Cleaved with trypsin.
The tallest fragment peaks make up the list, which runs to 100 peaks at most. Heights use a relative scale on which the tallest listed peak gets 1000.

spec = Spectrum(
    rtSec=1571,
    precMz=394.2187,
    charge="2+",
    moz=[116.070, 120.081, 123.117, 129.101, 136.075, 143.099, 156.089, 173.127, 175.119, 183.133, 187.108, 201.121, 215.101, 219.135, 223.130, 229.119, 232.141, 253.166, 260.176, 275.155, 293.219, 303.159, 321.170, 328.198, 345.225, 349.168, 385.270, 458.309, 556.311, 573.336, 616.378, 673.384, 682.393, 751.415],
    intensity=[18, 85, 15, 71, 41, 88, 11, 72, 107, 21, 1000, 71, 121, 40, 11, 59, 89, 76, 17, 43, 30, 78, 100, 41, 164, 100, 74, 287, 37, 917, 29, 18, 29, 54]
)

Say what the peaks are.
175.119 -> y1 +R, 232.141 -> y2 +G, 345.225 -> y3 +L, 458.309 -> y4 +L, 573.336 -> y5 +D, 215.101 -> b2 +DV, 328.198 -> y3-NH3, 556.311 -> y5-NH3, 187.108 -> a2, 229.119 -> int(DL)

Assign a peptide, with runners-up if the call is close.
DVDLLGR (prob. 98%)